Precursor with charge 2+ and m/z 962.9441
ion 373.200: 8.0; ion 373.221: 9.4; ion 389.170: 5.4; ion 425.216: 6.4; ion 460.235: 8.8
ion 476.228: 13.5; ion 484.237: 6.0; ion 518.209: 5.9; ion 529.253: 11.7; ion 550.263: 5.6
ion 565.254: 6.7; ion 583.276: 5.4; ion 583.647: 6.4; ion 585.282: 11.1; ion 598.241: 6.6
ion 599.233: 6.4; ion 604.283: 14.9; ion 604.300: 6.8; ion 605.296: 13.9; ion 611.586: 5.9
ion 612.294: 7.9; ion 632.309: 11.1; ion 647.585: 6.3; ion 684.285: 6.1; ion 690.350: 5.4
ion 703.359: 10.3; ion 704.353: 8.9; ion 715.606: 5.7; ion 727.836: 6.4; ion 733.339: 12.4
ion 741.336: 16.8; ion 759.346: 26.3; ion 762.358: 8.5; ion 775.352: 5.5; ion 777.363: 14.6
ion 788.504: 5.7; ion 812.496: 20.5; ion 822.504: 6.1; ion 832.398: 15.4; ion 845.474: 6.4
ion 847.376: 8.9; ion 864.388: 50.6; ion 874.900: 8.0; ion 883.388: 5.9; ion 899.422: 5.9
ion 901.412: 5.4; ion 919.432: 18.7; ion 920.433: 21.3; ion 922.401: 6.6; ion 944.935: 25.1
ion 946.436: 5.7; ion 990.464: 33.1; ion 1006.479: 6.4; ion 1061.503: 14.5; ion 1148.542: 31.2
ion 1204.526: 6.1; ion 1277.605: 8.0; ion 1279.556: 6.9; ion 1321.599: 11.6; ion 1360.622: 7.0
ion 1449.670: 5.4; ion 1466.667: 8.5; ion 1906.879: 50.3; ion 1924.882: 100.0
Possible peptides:
* SATLSSTESAASEVQEEAK: 99%
Elemental formula: C77H129N21O36 | Monoisotopic mass: 1923.8909 Da | Precursor error: -9.0 ppm | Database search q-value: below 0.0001 | Source protein: A-kinase anchoring protein 12 (AKAP12, A0A3Q1MSB2)
Annotated peaks: 1924.882 parent, 864.388 b9, 990.464 y9, 1148.542 y11, 759.346 b8-H2O, 920.433 y8 13C, 919.432 y8, 832.398 y7, 777.363 b8, 1061.503 y10, 476.228 y4, 733.339 y14++, 529.253 b6-H2O, 1321.599 b14, 703.359 y6, 460.235 b5, 874.900 y17-H2O++, 1277.605 y12, 1360.622 y13-H2O, 604.300 y5, 1006.479 b11, 1204.526 b13-H2O, 901.412 y8-H2O, 1449.670 b15

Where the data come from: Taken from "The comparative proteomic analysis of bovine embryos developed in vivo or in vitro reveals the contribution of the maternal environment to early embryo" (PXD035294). In terms of species, the sample is from Bos taurus. Protease: trypsin. Instrument of acquisition: timsTOF.